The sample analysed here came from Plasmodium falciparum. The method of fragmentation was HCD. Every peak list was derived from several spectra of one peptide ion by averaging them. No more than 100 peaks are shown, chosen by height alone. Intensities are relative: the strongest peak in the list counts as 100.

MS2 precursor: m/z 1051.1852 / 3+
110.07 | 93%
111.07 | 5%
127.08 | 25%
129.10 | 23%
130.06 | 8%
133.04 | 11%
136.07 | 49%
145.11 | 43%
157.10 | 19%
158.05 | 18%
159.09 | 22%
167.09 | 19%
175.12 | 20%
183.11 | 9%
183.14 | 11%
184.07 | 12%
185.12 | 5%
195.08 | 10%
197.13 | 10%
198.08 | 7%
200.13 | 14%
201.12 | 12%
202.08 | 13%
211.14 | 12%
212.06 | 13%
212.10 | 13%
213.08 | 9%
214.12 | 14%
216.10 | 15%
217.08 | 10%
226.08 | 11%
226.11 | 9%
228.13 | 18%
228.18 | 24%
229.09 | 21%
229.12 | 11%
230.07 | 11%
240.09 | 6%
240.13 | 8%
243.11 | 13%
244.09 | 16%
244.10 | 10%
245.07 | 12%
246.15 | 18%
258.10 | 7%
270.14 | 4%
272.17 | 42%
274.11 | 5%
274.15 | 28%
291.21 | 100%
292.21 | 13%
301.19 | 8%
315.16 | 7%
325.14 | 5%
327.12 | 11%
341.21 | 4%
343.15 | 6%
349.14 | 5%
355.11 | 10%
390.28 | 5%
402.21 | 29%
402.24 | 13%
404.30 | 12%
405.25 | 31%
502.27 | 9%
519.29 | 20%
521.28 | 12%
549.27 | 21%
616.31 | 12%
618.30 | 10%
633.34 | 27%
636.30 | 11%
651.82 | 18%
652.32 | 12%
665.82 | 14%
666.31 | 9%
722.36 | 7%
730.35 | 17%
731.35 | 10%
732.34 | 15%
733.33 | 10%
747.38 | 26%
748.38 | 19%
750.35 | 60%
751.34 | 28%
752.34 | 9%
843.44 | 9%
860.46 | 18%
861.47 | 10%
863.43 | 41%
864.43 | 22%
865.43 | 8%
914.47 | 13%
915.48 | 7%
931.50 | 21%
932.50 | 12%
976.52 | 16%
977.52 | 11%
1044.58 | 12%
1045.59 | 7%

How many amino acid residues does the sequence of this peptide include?
25 residues in total.

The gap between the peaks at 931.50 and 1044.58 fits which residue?
The gap comes to 113.08. The residue that fits is leucine or isoleucine (L/I), residue mass 113.08.

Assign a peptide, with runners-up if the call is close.
(itraq4)-EQFSNILC(cam)GHFGSGWGWLALNNNNK(itraq4) [very high]

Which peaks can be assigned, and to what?
y1 (291.21), immonium H (110.07), b5 (750.35), tag ion (145.11), b6 (863.43), y2 (405.25), b2 (402.21), b5 isotope (751.34), b1 (274.15), y4 (633.34), y5 (747.38), immonium W (159.09), b6 isotope (864.43), y7 (931.50), b3 (549.27), internal NN (229.09), y3 (519.29), internal GH-CO (167.09), y5 isotope (748.38), a1 (246.15), y6 (860.46), internal NI (228.13), y5-NH3 (730.35), b7 (976.52), b5-H2O (732.34), b10 2+ (665.82), internal NI-CO (200.13), y7-NH3 (914.47), internal SN (202.08), y1 isotope (292.21), y7 isotope (932.50), a3 (521.28), y8 (1044.58), y4-NH3 (616.31), internal SN-H2O (184.07), immonium C(cam) (133.04), b4 (636.30), b7 isotope (977.52), internal GH (195.08), internal C(cam)GH (355.11), y5-NH3 isotope (731.35), y6 isotope (861.47), b5-NH3 (733.33), b4-H2O (618.30), y3-NH3 (502.27), y6-NH3 (843.44), b5 2nd isotope (752.34), b10 2+ isotope (666.31), b6 2nd isotope (865.43), y8 isotope (1045.59), internal SNI (315.16), y7-NH3 isotope (915.48), a5 (722.36), internal FSN (349.14), internal LA (185.12), immonium H isotope (111.07), internal LC(cam) (274.11), internal NIL (341.21)

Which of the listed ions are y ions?
y1, y2, y3, y4, y5, y6, y7 and y8.

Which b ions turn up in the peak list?
b1, b2, b3, b4, b5, b6, b7 and b10.

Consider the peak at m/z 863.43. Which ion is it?
Ion: b6. m/z: 863.43. Corresponds to the first 6 residues (EQFSNI), charge 1+.

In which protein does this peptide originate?
Superoxide dismutase [Fe] (SODB, Q8IAY6), residues 109 to 133.